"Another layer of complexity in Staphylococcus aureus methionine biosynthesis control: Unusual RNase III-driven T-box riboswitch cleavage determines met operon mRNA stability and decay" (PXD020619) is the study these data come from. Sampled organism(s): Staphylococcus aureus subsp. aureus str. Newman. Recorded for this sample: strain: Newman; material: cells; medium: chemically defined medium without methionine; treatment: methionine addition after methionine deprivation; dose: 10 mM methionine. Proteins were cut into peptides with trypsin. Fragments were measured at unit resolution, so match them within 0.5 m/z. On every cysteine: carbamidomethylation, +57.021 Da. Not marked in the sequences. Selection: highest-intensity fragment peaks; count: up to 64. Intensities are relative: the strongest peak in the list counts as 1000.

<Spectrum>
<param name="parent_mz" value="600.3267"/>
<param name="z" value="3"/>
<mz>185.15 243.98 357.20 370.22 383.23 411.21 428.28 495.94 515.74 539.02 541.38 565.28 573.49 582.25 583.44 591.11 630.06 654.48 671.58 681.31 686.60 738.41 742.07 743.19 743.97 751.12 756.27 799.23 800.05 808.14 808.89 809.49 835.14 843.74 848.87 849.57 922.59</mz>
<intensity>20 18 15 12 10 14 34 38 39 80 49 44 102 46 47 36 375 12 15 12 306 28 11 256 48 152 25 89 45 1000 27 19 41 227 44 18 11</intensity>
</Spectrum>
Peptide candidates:
- LANEILDAANNTGGAVKK | 0.90
Mods: none | Theoretical neutral mass: 1797.9585 Da | Precursor error: -0.1 ppm | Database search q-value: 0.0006 | From protein: Small ribosomal subunit protein uS7 (rpsG, A6QEJ8) | Position in protein: 120-137 | Species: Staphylococcus aureus | Neutral mass: 1797.958 Da | Order not fixed by the main ion series: A8-K18
Annotation:
ion	m/z
y16^2	808.14
y13^2	630.06
y14^2	686.60
y17^2	843.74
y15^2	751.12
y12^2	573.49
y16-H2O^2	799.23
y16^3	539.02
y11^2	515.74
b4	428.28
b2	185.15